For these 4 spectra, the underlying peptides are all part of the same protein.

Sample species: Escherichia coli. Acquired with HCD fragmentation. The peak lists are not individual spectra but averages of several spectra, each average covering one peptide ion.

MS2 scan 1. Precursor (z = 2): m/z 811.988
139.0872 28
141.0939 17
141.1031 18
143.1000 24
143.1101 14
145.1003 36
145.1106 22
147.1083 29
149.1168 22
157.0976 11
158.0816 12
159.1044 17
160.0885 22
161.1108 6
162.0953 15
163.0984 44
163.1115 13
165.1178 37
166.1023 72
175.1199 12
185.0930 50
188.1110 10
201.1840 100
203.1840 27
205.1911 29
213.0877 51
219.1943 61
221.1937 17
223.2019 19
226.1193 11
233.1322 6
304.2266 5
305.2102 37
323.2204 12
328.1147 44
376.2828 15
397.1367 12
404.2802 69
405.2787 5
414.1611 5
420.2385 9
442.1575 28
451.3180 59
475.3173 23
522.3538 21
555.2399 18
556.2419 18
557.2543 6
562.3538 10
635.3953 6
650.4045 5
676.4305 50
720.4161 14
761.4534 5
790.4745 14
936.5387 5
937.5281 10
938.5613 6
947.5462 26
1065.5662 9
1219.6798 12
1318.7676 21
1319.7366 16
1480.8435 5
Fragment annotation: [(451.3180, "y1"), (676.4305, "y3"), (790.4745, "y4"), (1219.6798, "y9"), (404.2802, "b1"), (475.3173, "b2"), (562.3538, "b3"), (720.4161, "b5"), (947.5462, "b7"), (376.2828, "a1"), (305.2102, "whole tag"), (405.2787, "b1+i")]
Interpretation: [iTRAQ8plex]-VASGTLNPQK[iTRAQ8plex]
Match confidence: confident, 99%

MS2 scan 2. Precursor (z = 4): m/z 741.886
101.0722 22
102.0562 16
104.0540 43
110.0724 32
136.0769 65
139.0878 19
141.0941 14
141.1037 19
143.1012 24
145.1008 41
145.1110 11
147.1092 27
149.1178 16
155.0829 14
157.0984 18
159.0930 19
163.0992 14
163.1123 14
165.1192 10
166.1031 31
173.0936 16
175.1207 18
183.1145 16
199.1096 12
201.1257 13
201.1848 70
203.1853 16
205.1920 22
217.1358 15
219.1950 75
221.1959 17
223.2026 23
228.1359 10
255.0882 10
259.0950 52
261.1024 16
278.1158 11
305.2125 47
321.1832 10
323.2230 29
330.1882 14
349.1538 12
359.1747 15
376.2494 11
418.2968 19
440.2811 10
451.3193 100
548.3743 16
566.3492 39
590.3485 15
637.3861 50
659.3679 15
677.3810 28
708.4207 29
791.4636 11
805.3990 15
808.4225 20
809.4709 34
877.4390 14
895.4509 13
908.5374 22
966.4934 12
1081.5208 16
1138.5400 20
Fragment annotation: [(451.3193, "y1"), (566.3492, "y2"), (637.3861, "y3"), (708.4207, "y4"), (809.4709, "y5"), (908.5374, "y6"), (590.3485, "b3"), (677.3810, "b4"), (808.4225, "b5"), (895.4509, "b6"), (966.4934, "b7"), (1081.5208, "b8"), (1138.5400, "b9"), (791.4636, "y5-H2O"), (659.3679, "b4-H2O"), (877.4390, "b6-H2O"), (349.1538, "int. YNA"), (359.1747, "int. PFN"), (104.0540, "imm M"), (136.0769, "imm Y"), (305.2125, "whole tag")]
Interpretation: [iTRAQ8plex]-PSTSMSADGPFNLYNAVVTAADK[iTRAQ8plex]
Match confidence: confident, 99%

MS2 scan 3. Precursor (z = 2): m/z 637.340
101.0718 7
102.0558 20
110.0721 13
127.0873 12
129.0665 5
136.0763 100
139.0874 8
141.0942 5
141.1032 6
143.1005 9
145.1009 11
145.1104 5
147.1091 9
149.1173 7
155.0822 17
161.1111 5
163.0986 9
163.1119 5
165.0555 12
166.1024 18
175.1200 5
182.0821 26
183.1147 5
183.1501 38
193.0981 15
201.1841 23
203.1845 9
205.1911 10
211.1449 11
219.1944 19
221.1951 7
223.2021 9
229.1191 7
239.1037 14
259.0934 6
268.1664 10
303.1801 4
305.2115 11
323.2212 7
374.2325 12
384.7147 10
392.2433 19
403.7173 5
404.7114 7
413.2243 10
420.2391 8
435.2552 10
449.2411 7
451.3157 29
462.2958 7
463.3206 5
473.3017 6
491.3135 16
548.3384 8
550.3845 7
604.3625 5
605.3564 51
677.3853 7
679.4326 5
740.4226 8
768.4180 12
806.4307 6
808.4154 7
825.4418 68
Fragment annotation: [(182.0821, "y1"), (239.1037, "y2"), (449.2411, "y4"), (392.2433, "b1"), (491.3135, "b2"), (605.3564, "b3"), (768.4180, "b4"), (825.4418, "b5"), (473.3017, "b2-H2O"), (808.4154, "b5-NH3"), (463.3206, "a2"), (740.4226, "a4"), (268.1664, "int. GPL"), (136.0763, "imm Y"), (305.2115, "whole tag")]
Interpretation: [iTRAQ8plex]-SVNYGPLGY
Match confidence: confident, 99%

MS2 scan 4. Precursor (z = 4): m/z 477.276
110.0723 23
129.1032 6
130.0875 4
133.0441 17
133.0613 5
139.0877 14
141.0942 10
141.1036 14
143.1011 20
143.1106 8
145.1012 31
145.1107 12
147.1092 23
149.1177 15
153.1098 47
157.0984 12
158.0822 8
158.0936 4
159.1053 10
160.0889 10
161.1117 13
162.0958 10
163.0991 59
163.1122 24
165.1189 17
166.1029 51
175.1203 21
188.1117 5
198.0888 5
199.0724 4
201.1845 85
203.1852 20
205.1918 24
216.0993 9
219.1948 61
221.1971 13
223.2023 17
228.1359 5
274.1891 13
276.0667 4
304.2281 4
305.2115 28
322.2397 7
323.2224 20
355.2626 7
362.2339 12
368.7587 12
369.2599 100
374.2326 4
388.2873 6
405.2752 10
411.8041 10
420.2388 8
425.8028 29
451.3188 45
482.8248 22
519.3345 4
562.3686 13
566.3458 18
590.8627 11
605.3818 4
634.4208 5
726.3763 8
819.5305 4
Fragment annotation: [(451.3188, "y1"), (566.3458, "y2"), (726.3763, "y3"), (369.2599, "b1^2"), (425.8028, "b2^2"), (482.8248, "b3^2"), (590.8627, "b5^2"), (133.0441, "imm C(cam)"), (305.2115, "whole tag")]
Interpretation: [iTRAQ8plex]-K[iTRAQ8plex]INTDC[Carbamidomethyl]DK[iTRAQ8plex]
Match confidence: confident, 99%

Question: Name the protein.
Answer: L-asparaginase 2 (ansB, P00805).

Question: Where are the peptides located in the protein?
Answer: KINTDCDK (94-101), PSTSMSADGPFNLYNAVVTAADK (139-161), SVNYGPLGY (195-203), VASGTLNPQK (314-323).

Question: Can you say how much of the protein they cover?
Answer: Residue count: 50 covered of 348 total (14%).